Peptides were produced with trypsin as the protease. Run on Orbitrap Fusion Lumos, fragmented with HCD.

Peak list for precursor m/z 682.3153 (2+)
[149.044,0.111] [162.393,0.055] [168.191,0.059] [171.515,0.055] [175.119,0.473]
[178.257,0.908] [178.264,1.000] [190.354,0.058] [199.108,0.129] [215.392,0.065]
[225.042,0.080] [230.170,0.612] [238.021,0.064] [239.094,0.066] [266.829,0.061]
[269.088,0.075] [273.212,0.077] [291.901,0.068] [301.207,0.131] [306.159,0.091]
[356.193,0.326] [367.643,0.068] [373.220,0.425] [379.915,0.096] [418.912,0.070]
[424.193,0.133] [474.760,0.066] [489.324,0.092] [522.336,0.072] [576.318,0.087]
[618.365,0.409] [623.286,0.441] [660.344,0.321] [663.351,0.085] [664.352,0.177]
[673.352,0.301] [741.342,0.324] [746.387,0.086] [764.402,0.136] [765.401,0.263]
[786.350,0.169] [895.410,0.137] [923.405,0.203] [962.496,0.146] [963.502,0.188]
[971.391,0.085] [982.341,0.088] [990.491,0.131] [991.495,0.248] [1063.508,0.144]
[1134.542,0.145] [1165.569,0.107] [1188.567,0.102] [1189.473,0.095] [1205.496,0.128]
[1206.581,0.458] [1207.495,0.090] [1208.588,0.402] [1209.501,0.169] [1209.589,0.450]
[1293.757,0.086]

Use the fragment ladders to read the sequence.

Precursor m/z 682.3153 at 2+ works out to 1362.616 Da neutral mass.

Reading the y ions from the C-terminus, with water plus a proton (19.018) as the start:
y1 175.119: +156.101 = R
y? 741.342: +566.223 = an unresolved gap
y? 971.391: +230.049 = perhaps D + D
From the last y ion to the intact peptide (MH+): 392.23 = Y with the terminal +229.16

b ladder, read from the N-terminal end, beginning with a proton (1.007):
b? 623.286: +622.279 = an unresolved gap
b? 786.350: +163.064 = Y
b? 923.405: +137.055 = H
Last b ion to MH+ minus water: 422.21 = an unresolved gap

Joining the ladders at b 923.405 and y 175.119: 266.11 = a mass that would fit E + H

Partial sequence: [+229.1629]-Y{230.049}YH{266.11}R.

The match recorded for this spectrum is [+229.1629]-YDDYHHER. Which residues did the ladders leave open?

- DD: calculated 230.054, observed 230.049
- HE: calculated 266.102, observed 266.11
Its calculated mass is 1362.616 Da, and the precursor gives 1362.616.

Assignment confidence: highly likely, 95%
Ion assignments: 230.170 is whole tag; 175.119 is y1; 623.286 is b3; 741.342 is y5; 923.405 is b5; 786.350 is b4; 895.410 is a5; 424.193 is y3-NH3; 971.391 is y7
Probable co-eluting peptide: [+229.1629]-ASSTSTPEPTR, 2+, precursor 681.86. Ions: 373.220 is y3; 576.318 is b4; 663.351 is b5; 764.402 is b6; 990.491 is b8